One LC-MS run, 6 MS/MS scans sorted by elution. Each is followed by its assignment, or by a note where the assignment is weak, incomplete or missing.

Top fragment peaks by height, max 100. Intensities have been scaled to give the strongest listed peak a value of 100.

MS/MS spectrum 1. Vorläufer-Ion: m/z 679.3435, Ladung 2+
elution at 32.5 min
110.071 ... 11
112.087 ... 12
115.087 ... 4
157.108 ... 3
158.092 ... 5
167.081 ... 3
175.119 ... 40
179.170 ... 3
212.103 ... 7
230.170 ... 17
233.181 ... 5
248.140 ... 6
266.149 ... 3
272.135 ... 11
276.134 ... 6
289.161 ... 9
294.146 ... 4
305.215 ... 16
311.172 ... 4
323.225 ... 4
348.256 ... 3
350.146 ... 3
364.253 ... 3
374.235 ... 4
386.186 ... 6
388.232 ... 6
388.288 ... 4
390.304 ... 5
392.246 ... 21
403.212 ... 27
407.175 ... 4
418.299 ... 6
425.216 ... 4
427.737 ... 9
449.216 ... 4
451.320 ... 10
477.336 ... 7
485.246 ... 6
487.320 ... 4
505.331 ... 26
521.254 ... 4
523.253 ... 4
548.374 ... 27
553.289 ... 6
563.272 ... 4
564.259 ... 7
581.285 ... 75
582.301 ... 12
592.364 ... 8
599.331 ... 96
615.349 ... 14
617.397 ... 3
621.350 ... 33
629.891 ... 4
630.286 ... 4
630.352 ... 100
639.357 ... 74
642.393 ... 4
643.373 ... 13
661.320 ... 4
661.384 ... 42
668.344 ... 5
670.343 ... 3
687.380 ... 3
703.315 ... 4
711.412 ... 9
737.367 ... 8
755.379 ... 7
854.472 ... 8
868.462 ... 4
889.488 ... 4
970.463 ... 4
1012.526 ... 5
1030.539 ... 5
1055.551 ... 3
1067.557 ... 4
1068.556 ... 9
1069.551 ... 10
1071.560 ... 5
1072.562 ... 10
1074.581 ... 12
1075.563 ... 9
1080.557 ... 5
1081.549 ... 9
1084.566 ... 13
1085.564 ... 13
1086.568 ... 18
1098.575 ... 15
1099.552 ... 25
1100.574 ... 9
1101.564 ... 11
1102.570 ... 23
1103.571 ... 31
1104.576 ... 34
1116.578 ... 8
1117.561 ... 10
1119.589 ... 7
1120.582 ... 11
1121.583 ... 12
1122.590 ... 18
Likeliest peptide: [+304.2071]-SISS[+79.9663]PNVNR
How sure: 99%
Peaks accounted for: [(112.087, "R-NH3 immonium"), (157.108, "y1-H2O"), (158.092, "y1-NH3"), (175.119, "y1"), (272.135, "y2-NH3"), (289.161, "y2"), (305.215, "cleaved tag"), (311.172, "internal PNV"), (364.253, "a1"), (388.232, "y3"), (392.246, "b1"), (425.216, "internal PNVN"), (477.336, "a2"), (485.246, "y4-NH3"), (487.320, "b2-H2O"), (505.331, "b2"), (582.301, "y5-NH3"), (592.364, "b3"), (599.331, "y5"), (630.352, "p-H3PO4^2"), (661.384, "b4-H3PO4"), (668.344, "y6-H3PO4"), (670.343, "p-H2O^2"), (755.379, "y7-H3PO4"), (868.462, "y8-H3PO4"), (970.463, "b6")]

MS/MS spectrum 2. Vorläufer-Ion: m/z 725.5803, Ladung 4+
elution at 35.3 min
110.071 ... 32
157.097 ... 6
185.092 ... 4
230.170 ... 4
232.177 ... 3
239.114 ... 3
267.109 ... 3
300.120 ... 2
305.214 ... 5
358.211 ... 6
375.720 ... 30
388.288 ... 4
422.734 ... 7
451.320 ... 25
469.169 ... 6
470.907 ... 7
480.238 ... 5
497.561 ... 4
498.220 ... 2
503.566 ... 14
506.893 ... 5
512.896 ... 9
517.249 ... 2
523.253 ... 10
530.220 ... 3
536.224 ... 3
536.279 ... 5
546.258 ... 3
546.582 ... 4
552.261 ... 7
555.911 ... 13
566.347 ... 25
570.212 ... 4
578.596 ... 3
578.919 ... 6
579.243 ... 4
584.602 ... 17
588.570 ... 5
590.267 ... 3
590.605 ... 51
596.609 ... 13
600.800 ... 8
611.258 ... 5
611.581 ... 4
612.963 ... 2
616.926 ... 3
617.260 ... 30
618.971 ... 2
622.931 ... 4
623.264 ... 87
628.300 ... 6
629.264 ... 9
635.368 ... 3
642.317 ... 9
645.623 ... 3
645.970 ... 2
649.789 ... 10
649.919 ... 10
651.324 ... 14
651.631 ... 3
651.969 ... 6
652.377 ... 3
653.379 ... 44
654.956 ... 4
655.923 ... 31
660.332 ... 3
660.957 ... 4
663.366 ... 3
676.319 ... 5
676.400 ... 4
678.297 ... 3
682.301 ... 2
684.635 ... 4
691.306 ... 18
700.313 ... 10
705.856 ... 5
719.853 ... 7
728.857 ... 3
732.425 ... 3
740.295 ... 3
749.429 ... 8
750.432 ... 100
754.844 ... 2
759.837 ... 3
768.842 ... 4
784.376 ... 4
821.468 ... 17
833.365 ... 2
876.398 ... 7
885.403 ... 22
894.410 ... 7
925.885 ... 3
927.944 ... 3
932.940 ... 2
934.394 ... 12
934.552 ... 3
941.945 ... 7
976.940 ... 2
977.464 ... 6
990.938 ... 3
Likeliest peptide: [+304.2071]-QRGS[+79.9663]ETGS[+79.9663]ETHESDLAPSDK[+304.2071]
How sure: 60%
Competing matches: [+304.2071]-QRGS[+79.9663]ET[+79.9663]GSETHESDLAPSDK[+304.2071] (35%); [+304.2071]-QRGS[+79.9663]ETGSET[+79.9663]HESDLAPSDK[+304.2071] (5%)
These differ only in where the modification sits.
Peaks accounted for, assuming the first: [(110.071, "H immonium"), (300.120, "internal PSD"), (305.214, "cleaved tag"), (358.211, "b4-H3PO4^2"), (375.720, "y4^2"), (422.734, "b5-H3PO4^2"), (451.320, "y1"), (469.169, "internal HESD"), (566.347, "y2"), (588.570, "b12^3"), (635.368, "y3-H2O"), (649.789, "b9-H3PO4^2"), (653.379, "y3"), (655.923, "b14^3"), (700.313, "b10-H3PO4^2"), (732.425, "y4-H2O"), (740.295, "b10-H2O^2"), (750.432, "y4"), (768.842, "b11-H3PO4^2"), (821.468, "y5"), (833.365, "b12-H3PO4^2"), (934.394, "b14-H3PO4^2"), (934.552, "y6"), (990.938, "b15-H3PO4^2")]

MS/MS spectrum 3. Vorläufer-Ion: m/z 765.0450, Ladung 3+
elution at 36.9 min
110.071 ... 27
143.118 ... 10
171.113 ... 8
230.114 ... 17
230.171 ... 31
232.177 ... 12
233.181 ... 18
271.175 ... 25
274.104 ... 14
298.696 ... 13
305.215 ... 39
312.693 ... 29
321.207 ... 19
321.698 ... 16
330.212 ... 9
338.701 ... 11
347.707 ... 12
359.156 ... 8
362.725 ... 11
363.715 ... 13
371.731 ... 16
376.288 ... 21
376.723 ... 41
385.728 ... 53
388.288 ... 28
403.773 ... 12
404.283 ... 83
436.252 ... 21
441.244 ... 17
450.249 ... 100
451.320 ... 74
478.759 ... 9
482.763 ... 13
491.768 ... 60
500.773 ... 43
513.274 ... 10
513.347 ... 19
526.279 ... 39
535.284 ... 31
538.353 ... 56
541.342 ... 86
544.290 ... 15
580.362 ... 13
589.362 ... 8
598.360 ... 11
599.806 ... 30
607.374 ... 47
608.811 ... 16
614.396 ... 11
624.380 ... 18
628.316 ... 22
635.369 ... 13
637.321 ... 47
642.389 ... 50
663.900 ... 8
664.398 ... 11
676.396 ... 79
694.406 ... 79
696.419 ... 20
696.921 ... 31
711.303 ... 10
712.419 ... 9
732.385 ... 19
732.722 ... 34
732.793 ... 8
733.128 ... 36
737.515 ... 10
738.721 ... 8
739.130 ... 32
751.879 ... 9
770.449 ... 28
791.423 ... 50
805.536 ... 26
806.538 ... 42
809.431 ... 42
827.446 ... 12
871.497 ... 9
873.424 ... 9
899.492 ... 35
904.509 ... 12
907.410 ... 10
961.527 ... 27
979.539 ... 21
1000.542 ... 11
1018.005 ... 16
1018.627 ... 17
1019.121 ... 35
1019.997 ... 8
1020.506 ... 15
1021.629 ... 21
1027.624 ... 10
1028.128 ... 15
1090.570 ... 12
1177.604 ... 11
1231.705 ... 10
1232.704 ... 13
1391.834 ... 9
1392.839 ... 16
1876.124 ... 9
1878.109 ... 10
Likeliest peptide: [+304.2071]-VHTQETSEGLDSS[+79.9663]SK[+304.2071]
How sure: 95%
Peaks accounted for: [(110.071, "H immonium"), (143.118, "internal GL-CO"), (171.113, "internal GL"), (230.114, "internal TQ"), (271.175, "b2^2"), (274.104, "internal SEG"), (305.215, "cleaved tag"), (312.693, "b3-H2O^2"), (321.698, "b3^2"), (347.707, "y4-H3PO4^2"), (359.156, "internal TQE"), (376.288, "a1"), (376.723, "b4-H2O^2"), (385.728, "b4^2"), (404.283, "b1"), (441.244, "b5-H2O^2"), (450.249, "b5^2"), (451.320, "y1"), (491.768, "b6-H2O^2"), (500.773, "b6^2"), (513.347, "a2"), (535.284, "b7-H2O^2"), (538.353, "y2"), (541.342, "b2"), (544.290, "b7^2"), (599.806, "b8-H2O^2"), (607.374, "y3-H3PO4"), (608.811, "b8^2"), (614.396, "a3"), (624.380, "b3-H2O"), (628.316, "b9-H2O^2"), (637.321, "b9^2"), (642.389, "b3"), (694.406, "y4-H3PO4"), (732.385, "p-H3PO4^3"), (732.722, "p-H3PO4^3 isotope"), (770.449, "b4"), (809.431, "y5-H3PO4"), (871.497, "a5"), (899.492, "b5"), (907.410, "y5"), (979.539, "y7-H3PO4"), (1000.542, "b6")]

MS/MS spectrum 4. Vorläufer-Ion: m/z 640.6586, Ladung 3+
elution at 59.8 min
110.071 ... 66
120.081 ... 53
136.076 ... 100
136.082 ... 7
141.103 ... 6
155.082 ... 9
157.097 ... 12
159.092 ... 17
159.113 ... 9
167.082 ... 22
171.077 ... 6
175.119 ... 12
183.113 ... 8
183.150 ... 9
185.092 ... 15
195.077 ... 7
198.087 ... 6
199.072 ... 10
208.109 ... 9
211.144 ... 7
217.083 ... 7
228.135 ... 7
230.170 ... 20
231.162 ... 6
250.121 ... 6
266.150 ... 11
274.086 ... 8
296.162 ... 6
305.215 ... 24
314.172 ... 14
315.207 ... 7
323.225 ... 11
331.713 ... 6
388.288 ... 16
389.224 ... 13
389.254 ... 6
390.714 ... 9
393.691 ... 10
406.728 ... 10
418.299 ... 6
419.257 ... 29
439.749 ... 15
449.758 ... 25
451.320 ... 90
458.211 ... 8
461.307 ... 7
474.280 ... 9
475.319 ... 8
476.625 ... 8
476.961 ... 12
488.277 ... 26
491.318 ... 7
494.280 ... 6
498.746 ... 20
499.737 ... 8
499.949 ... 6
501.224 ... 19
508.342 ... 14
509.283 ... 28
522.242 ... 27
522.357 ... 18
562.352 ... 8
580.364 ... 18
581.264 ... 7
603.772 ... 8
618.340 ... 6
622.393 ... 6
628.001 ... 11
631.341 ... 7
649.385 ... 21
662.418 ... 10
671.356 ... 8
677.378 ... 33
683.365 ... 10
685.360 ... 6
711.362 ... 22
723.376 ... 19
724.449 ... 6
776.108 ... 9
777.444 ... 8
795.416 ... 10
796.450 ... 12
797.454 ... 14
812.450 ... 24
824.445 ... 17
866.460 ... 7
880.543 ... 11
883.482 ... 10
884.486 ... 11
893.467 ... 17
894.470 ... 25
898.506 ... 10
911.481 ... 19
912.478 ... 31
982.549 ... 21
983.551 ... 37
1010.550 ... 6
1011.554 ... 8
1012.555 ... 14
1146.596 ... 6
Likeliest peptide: [+42.0106]-AC[+57.0215]ARPLISVYS[+79.9663]EK[+304.2071]
How sure: 99%
Peaks accounted for: [(136.076, "Y immonium"), (274.086, "b2"), (305.215, "cleaved tag"), (406.728, "y4-H3PO4^2"), (451.320, "y1"), (501.224, "b4"), (562.352, "y2-H2O"), (580.364, "y2"), (649.385, "y3-H3PO4"), (683.365, "a6"), (711.362, "b6"), (796.450, "a7"), (812.450, "y4-H3PO4"), (824.445, "b7"), (883.482, "a8"), (884.486, "a8 isotope"), (893.467, "b8-H2O"), (911.481, "b8"), (982.549, "a9"), (1010.550, "b9")]

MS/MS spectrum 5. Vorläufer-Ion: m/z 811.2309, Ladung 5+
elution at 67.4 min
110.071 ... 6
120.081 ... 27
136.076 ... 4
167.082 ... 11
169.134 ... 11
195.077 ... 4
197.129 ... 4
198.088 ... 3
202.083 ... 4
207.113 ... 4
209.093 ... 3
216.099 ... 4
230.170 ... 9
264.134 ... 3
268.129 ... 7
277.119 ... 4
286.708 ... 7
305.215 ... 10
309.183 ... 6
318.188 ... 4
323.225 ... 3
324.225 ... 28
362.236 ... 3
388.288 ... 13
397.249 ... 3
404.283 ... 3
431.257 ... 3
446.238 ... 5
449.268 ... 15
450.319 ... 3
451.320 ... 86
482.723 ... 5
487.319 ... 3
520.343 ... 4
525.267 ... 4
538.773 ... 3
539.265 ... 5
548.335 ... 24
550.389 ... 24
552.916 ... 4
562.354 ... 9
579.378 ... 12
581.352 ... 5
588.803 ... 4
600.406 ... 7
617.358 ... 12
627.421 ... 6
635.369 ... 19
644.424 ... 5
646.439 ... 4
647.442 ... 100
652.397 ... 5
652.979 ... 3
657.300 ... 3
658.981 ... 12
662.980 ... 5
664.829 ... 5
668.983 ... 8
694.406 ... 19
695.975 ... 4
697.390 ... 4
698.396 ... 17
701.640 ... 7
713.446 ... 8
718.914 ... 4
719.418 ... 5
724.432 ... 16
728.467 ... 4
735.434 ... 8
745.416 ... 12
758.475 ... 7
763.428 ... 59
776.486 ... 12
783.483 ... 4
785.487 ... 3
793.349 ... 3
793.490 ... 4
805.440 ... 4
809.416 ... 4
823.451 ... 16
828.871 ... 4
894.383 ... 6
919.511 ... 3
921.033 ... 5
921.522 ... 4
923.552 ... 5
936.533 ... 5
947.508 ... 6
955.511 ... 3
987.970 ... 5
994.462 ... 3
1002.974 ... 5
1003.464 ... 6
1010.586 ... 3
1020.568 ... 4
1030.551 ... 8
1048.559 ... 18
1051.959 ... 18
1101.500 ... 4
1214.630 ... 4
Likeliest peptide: [+304.2071]-GSVSQPSTPS[+79.9663]PPK[+304.2071]PTGIFQTSANSSFEPVK[+304.2071]
How sure: 80%
Competing matches: [+304.2071]-GSVSQPSTPSPPK[+304.2071]PTGIFQTS[+79.9663]ANSSFEPVK[+304.2071] (5%); [+304.2071]-GSVSQPSTPSPPK[+304.2071]PTGIFQTSANS[+79.9663]SFEPVK[+304.2071] (5%)
These differ only in where the modification sits.
Peaks accounted for, assuming the first: [(120.081, "F immonium"), (169.134, "internal PV-CO"), (197.129, "internal PV"), (198.088, "internal SQ-H2O"), (202.083, "internal NS"), (216.099, "internal SQ"), (277.119, "internal FE"), (305.215, "cleaved tag"), (324.225, "y3^2"), (362.236, "b1"), (431.257, "b2-H2O"), (446.238, "internal GIFQ"), (449.268, "b2"), (451.320, "y1"), (520.343, "a3"), (548.335, "b3"), (550.389, "y2"), (617.358, "b4-H2O"), (635.369, "b4"), (647.442, "y3"), (728.467, "internal PK[+304.2071]PT"), (735.434, "a5"), (745.416, "b5-H2O"), (758.475, "y4-H2O"), (763.428, "b5"), (776.486, "y4"), (785.487, "internal PK[+304.2071]PTG"), (921.033, "b13-H3PO4^2"), (923.552, "y5"), (947.508, "b7"), (1010.586, "y6"), (1020.568, "a8"), (1030.551, "b8-H2O"), (1048.559, "b8"), (1214.630, "b10-H3PO4")]

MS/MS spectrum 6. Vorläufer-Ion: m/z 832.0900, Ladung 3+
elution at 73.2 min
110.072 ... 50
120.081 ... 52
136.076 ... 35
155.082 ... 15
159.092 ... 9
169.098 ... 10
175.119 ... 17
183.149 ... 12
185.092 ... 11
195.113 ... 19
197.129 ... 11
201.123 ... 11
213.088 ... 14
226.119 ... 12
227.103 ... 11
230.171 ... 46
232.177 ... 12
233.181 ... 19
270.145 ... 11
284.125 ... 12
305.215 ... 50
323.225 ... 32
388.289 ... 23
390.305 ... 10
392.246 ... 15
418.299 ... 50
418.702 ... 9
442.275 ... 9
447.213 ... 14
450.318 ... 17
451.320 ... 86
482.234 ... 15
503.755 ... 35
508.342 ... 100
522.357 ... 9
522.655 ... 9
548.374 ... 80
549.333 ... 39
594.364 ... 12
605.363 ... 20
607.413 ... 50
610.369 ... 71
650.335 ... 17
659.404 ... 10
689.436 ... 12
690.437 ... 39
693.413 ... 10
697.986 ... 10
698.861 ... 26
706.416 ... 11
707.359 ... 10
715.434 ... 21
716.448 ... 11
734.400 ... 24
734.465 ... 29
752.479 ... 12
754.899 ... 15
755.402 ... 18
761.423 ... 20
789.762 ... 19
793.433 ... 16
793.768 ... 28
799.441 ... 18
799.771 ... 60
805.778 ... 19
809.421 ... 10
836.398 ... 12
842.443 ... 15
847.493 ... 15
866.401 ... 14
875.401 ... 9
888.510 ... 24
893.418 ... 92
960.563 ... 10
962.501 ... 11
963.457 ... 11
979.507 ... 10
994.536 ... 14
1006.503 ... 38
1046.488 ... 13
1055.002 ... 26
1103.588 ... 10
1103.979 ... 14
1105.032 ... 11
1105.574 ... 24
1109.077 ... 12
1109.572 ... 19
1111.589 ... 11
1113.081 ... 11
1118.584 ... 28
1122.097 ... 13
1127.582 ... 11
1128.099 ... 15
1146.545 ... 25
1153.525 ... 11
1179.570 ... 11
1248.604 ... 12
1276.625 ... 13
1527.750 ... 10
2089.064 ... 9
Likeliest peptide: [+304.2071]-TEDGEGIVIALSVDT[+79.9663]PPAAVR
How sure: 75%
Competing matches: [+304.2071]-TEDGEGIVIALS[+79.9663]VDTPPAAVR (15%)
These differ only in where the modification sits.
Peaks accounted for, assuming the first: [(175.119, "y1"), (305.215, "cleaved tag"), (610.369, "y6"), (650.335, "b3"), (693.413, "y7-H3PO4"), (707.359, "b4"), (799.441, "p-H3PO4^3"), (836.398, "b5"), (875.401, "b6-H2O"), (893.418, "b6"), (994.536, "y10-H3PO4"), (1006.503, "b7"), (1105.574, "b8"), (1276.625, "y12")]

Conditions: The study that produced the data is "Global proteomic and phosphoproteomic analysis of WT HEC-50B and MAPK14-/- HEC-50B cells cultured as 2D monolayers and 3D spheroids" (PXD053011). The sample was prepared from Homo sapiens. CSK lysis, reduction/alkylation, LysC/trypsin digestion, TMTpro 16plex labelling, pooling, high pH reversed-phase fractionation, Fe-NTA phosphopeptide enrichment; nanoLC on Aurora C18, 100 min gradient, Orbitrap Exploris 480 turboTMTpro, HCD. The protease used was trypsin. For these measurements the instrument was Orbitrap Exploris 480 and fragmentation was done by HCD.